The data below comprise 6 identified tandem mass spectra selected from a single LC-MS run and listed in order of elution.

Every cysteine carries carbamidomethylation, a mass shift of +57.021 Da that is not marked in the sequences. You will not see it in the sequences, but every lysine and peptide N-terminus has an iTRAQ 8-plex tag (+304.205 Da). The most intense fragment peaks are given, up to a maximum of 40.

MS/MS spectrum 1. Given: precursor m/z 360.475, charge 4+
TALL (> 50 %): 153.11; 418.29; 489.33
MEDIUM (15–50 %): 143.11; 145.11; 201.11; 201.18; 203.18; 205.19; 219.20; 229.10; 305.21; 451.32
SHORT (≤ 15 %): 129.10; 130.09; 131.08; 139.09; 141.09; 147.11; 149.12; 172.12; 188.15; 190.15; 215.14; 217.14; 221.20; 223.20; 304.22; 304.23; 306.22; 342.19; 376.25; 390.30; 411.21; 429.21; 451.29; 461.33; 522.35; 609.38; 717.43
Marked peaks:
mz,ion
390.30,a(1)
418.29,b(1)
429.21,int(PMLS)
451.32,y(1)
461.33,a(2)
489.33,b(2)
522.35,y(2)
609.38,y(3)
717.43,b(4)
Candidates, best first:
#1 LAPMLSAK, almost certain

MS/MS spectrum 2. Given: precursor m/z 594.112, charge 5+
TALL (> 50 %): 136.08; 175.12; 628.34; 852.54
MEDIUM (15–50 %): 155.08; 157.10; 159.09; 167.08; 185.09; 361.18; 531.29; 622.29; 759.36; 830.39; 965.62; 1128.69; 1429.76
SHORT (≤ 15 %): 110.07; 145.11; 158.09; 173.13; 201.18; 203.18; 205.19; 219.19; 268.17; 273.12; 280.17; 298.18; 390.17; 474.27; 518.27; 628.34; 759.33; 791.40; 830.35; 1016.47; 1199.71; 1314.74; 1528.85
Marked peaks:
mz,ion
110.07,Imm-H
158.09,y(1)-NH3
159.09,Imm-W
175.12,y(1)
273.12,y(2)-NH3
280.17,int(PSL-H2O)
298.18,int(PSL)
622.29,y(5)
759.36,y(6)
830.39,y(7)
1016.47,y(8)
Candidates, best first:
#1 KMEIVDDDVPSLWAHGFQDR, highly likely
Probably co-isolated: KDLYANNVLSGGTTMYPGIADR, 5+, precursor 593.71. Ions: y(3) 361.18, y(4) 474.27, y(5) 531.29, y(6) 628.34, y(7) 791.40, b(2) 852.54, b(3) 965.62, b(4) 1128.69

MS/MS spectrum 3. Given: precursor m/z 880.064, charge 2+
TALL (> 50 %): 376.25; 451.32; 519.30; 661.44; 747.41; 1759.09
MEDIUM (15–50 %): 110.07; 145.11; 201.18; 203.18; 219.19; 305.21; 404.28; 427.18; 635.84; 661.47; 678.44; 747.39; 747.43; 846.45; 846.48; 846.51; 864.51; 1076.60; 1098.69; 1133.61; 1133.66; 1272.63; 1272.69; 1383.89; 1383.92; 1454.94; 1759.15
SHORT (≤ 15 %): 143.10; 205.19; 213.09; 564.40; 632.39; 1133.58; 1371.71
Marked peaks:
mz,ion
305.21,intact tag
376.25,b(1)
451.32,y(1)
564.40,y(2)
661.44,y(3)
1098.69,b(9)
1383.89,y(11)
Candidates, best first:
#1 APGTGLALLPLK, highly likely

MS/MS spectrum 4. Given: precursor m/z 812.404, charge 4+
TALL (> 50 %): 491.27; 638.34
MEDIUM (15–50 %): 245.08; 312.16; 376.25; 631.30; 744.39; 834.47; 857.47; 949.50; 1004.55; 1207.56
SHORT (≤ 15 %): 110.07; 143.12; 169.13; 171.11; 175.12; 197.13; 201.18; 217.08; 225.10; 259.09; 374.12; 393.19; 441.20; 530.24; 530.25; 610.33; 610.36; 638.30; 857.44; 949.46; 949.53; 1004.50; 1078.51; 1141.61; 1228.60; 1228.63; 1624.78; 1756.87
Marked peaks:
mz,ion
110.07,Imm-H
143.12,int(LG-CO)
169.13,int(PV-CO)
171.11,int(LG)
175.12,y(1)
197.13,int(PV)
217.08,int(DE-CO)
225.10,int(SH)
245.08,int(DE)
259.09,int(EE)
312.16,int(PVD)
374.12,int(DEE)
376.25,b(1)
393.19,y(3)
441.20,int(PVDE)
491.27,b(2)
530.25,y(4)
610.36,a(3)
631.30,y(5)
638.34,b(3)
744.39,y(6)
834.47,b(5)
857.47,y(7)
949.50,b(6)
1004.55,y(8)
1078.51,b(7)
1141.61,y(9)
1207.56,b(8)
1228.63,y(10)
1624.78,y(14)-NH3
1756.87,y(15)
Candidates, best first:
#1 ADFPVDEELGLDQGDLSHFLLTHSMR, almost certain

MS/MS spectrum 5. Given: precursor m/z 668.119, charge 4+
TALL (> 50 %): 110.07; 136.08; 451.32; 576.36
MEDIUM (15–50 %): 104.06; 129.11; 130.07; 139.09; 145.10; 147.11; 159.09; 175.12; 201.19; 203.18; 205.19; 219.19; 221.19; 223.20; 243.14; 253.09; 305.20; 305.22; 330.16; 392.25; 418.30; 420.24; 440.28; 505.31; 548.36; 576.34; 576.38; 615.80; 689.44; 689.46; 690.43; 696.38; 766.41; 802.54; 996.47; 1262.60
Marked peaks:
mz,ion
110.07,Imm-H
136.08,Imm-Y
330.16,int(LES)
392.25,b(1)
451.32,y(1)
548.36,a(3)
576.36,b(3)
689.44,b(4)
802.54,b(5)
Candidates, best first:
#1 SLAILESMVLNSHDLYQK, highly likely

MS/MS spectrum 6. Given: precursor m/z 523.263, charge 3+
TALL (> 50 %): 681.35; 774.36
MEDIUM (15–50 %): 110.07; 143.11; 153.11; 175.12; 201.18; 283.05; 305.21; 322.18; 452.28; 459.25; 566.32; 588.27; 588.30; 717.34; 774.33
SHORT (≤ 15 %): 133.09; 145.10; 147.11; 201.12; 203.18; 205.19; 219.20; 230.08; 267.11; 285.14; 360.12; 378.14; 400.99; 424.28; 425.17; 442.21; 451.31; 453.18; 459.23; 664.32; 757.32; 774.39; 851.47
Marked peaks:
mz,ion
110.07,Imm-H
175.12,y(1)
230.08,int(ND)
267.11,int(EH)
285.14,int(HF)
305.21,intact tag
322.18,y(2)
424.28,a(1)
442.21,y(3)-NH3
452.28,b(1)
459.25,y(3)
566.32,b(2)
588.30,y(4)
664.32,b(3)-NH3
681.35,b(3)
717.34,y(5)
757.32,y(6)-NH3
774.36,y(6)
851.47,b(5)
Candidates, best first:
#1 FNDLGEEHFR, almost certain

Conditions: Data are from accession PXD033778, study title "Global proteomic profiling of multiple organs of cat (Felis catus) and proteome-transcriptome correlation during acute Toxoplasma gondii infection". The sample analysed here came from Felis catus. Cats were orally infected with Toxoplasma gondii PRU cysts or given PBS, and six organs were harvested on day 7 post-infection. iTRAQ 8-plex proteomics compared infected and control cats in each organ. Conditions of this sample: time: 7 days post-infection. The proteins underwent trypsin digestion. MS instrument: TripleTOF 5600.